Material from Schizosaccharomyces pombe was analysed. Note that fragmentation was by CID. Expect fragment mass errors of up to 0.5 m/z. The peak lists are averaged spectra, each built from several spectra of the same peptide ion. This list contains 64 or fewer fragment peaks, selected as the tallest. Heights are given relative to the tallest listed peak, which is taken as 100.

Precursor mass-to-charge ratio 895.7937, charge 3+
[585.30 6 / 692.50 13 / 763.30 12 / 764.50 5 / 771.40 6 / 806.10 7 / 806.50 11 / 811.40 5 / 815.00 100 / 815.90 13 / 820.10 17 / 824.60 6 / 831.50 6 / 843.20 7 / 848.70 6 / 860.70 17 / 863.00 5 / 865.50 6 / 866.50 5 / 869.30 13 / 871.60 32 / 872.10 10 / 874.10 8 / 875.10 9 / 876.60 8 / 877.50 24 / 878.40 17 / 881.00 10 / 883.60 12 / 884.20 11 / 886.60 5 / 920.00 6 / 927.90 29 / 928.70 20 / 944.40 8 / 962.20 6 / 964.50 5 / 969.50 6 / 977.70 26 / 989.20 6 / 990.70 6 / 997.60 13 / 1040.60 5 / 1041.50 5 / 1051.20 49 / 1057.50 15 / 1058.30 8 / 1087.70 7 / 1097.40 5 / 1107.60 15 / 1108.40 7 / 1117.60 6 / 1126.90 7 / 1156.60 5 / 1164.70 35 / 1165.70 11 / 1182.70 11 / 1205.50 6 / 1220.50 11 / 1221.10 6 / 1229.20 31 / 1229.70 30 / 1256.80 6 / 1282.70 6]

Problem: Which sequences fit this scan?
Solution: DIENLM(ox)VIISQDHNGLNAGSILFR - firm, 99%

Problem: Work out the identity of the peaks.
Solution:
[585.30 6 [b(5)] / 692.50 13 [y(6)] / 763.30 12 [y(7) or b(13)^2] / 764.50 5 [?] / 771.40 6 [y(14)^2] / 806.10 7 [?] / 806.50 11 [?] / 811.40 5 [?] / 815.00 100 [y(15)^2] / 815.90 13 [?] / 820.10 17 [b(14)^2 or y(22)^3] / 824.60 6 [?] / 831.50 6 [b(7)] / 843.20 7 [?] / 848.70 6 [?] / 860.70 17 [?] / 863.00 5 [?] / 865.50 6 [?] / 866.50 5 [?] / 869.30 13 [?] / 871.60 32 [y(16)^2] / 872.10 10 [?] / 874.10 8 [?] / 875.10 9 [?] / 876.60 8 [?] / 877.50 24 [y(8)] / 878.40 17 [y(8) M+1] / 881.00 10 [?] / 883.60 12 [?] / 884.20 11 [?] / 886.60 5 [?] / 920.00 6 [?] / 927.90 29 [y(17)^2] / 928.70 20 [?] / 944.40 8 [b(8)] / 962.20 6 [?] / 964.50 5 [?] / 969.50 6 [?] / 977.70 26 [y(18)^2] / 989.20 6 [?] / 990.70 6 [y(9)] / 997.60 13 [b(18)^2] / 1040.60 5 [b(9)-NH3] / 1041.50 5 [?] / 1051.20 49 [y(19)^2] / 1057.50 15 [b(9)] / 1058.30 8 [b(9) M+1] / 1087.70 7 [?] / 1097.40 5 [?] / 1107.60 15 [y(20)^2] / 1108.40 7 [?] / 1117.60 6 [?] / 1126.90 7 [?] / 1156.60 5 [?] / 1164.70 35 [y(21)^2] / 1165.70 11 [?] / 1182.70 11 [b(22)^2] / 1205.50 6 [?] / 1220.50 11 [?] / 1221.10 6 [?] / 1229.20 31 [y(22)^2] / 1229.70 30 [?] / 1256.80 6 [?] / 1282.70 6 [?]]

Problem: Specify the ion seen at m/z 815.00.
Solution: m/z 815.00 represents y(15)^2, namely the last 15 residues (SQDHNGLNAGSILFR), charge 2+.

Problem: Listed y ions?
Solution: y6, y8, y9, y14, y15, y16, y17, y18, y19, y20, y21 and y22.

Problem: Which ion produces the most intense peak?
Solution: m/z 815.00 is due to y(15)^2, that is, the last 15 residues (SQDHNGLNAGSILFR), charge 2+.

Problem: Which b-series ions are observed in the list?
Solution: b5, b7, b8, b9, b18 and b22.